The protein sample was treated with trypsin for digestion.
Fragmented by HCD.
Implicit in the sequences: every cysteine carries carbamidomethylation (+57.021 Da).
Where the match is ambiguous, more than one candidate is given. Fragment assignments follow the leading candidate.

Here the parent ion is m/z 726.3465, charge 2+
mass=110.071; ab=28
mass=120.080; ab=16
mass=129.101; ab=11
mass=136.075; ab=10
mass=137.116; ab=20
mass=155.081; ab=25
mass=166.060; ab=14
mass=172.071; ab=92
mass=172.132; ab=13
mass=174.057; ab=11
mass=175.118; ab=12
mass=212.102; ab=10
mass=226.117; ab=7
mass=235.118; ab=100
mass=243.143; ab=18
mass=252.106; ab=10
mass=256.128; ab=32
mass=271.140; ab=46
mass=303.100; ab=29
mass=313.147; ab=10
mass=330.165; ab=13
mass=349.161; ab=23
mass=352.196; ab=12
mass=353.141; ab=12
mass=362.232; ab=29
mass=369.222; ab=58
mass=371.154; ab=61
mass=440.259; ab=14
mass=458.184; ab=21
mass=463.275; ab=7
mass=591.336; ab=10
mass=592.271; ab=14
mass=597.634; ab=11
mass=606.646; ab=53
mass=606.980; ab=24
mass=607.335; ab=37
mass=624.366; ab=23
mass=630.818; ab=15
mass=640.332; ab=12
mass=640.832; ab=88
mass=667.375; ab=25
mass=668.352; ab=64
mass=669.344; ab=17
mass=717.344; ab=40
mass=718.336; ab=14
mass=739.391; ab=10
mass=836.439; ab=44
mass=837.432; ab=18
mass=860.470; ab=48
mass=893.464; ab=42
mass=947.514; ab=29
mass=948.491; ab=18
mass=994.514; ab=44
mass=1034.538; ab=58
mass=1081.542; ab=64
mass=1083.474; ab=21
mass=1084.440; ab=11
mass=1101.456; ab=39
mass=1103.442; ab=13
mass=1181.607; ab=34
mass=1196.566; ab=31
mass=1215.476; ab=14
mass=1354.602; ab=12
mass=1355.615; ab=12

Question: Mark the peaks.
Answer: 175.118 -> y1+ +R, 369.222 -> y3+ +PP, 440.259 -> y4+ +A, 668.352 -> y6+ +PM, 739.391 -> y7+ +A, 836.439 -> y8+ +P, 893.464 -> y9+ +G, 994.514 -> y10+ +T, 1081.542 -> y11+ +S, 1196.566 -> y12+ +N[Deamidated], 155.081 -> b2+ +PG, 256.128 -> b3+ +T, 371.154 -> b4+ +N[Deamidated], 458.184 -> b5+ +S, 1083.474 -> b12+, 352.196 -> y3-NH3+, 353.141 -> b4-H2O+, 717.344 -> precursor-H2O++, 226.117 -> int GPA

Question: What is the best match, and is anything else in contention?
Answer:
1. PGTN[Deamidated]STGPAPMAPPR - 0.99

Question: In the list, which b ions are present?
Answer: b2, b3, b4, b5 and b12.

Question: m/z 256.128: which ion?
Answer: m/z 256.128 is assigned as b3+, that is, the first 3 residues (PGT), charge 1+.

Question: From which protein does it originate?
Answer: Transcription intermediary factor 1-beta (TRIM28, Q13263), residues 413 to 427.